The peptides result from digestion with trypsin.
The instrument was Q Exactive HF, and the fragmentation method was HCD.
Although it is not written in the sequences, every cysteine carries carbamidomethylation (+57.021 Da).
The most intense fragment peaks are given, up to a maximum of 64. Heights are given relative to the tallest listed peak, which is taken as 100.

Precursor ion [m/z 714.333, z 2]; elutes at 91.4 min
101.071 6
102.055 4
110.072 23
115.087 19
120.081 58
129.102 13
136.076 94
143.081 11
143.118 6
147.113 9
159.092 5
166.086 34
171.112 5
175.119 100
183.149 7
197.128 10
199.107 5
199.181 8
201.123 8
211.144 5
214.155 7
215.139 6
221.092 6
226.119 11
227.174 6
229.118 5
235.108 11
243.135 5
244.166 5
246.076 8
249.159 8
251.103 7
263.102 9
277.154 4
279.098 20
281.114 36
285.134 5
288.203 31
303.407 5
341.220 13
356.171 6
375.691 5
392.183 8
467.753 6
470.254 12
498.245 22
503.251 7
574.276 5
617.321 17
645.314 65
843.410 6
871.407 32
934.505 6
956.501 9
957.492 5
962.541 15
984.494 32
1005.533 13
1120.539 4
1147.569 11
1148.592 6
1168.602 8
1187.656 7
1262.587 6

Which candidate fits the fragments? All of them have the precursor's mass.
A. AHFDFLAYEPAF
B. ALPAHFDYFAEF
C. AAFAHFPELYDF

Answer C: AAFAHFPELYDF.

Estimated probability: 0.99
Identified fragments: 166.086 is y1; 281.114 is y2; 143.081 is b2; 498.245 is b5; 645.314 is b6; 871.407 is b8; 984.494 is b9; 1147.569 is b10; 574.276 is b10^2; 1262.587 is b11; 263.102 is y2-H2O; 115.087 is a2; 470.254 is a5; 617.321 is a6; 843.410 is a8; 956.501 is a9; 215.139 is internal-EL-CO; 243.135 is internal-EL; 249.159 is internal-LY-CO; 251.103 is internal-YD-CO; 277.154 is internal-LY; 279.098 is internal-YD; 285.134 is internal-HF; 356.171 is internal-FAH; 392.183 is internal-LYD; 503.251 is internal-PELY; 102.055 is imm. E; 110.072 is imm. H; 120.081 is imm. F; 136.076 is imm. Y